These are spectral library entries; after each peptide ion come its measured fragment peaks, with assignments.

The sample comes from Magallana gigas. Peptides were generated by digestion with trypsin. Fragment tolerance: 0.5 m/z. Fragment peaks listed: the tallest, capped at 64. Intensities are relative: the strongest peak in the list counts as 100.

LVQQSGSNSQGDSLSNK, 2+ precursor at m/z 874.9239
- 341.2 | 6 = b3
- 348.2 | 19 = y3
- 461.3 | 9 = y4
- 469.4 | 7 = b4
- 548.3 | 34 = y5
- 556.3 | 12 = b5
- 663.3 | 10 = y6
- 716.3 | 33
- 717.1 | 37
- 720.4 | 54 = y7
- 721.4 | 14 = y7 iso1
- 751.1 | 17
- 751.9 | 25
- 760.1 | 98
- 760.9 | 18
- 769.0 | 100 = y15^2
- 784.5 | 7
- 814.4 | 12 = b8
- 817.9 | 19
- 818.9 | 10
- 831.5 | 12
- 848.5 | 37 = y8
- 849.4 | 7 = y8 iso1
- 856.7 | 39
- 857.6 | 77
- 858.4 | 13
- 865.8 | 21 = precursor-H2O^2
- 866.6 | 14
- 899.1 | 15
- 901.5 | 8 = b9
- 918.5 | 7 = y9-NH3
- 935.4 | 38 = y9
- 936.4 | 14 = y9 iso1
- 980.1 | 14
- 1012.5 | 7 = b10-NH3
- 1029.4 | 12 = b10
- 1030.5 | 11
- 1040.5 | 7
- 1049.5 | 24 = y10
- 1050.5 | 7 = y10 iso1
- 1061.2 | 27
- 1068.8 | 7
- 1069.7 | 7
- 1136.5 | 18 = y11
- 1137.6 | 9 = y11 iso1
- 1142.3 | 22
- 1143.1 | 22
- 1149.3 | 8
- 1150.3 | 8
- 1176.6 | 9
- 1193.5 | 55 = y12
- 1194.5 | 26 = y12 iso1
- 1201.5 | 22 = b12
- 1223.6 | 20
- 1262.6 | 7 = y13-H2O
- 1280.5 | 45 = y13
- 1281.5 | 26 = y13 iso1
- 1383.7 | 7 = b14-H2O
- 1384.7 | 14 = b14-NH3
- 1391.7 | 13
- 1401.6 | 18 = b14
- 1402.7 | 10 = b14 iso1
- 1408.6 | 24 = y14
- 1409.6 | 8 = y14 iso1
Match probability: 99%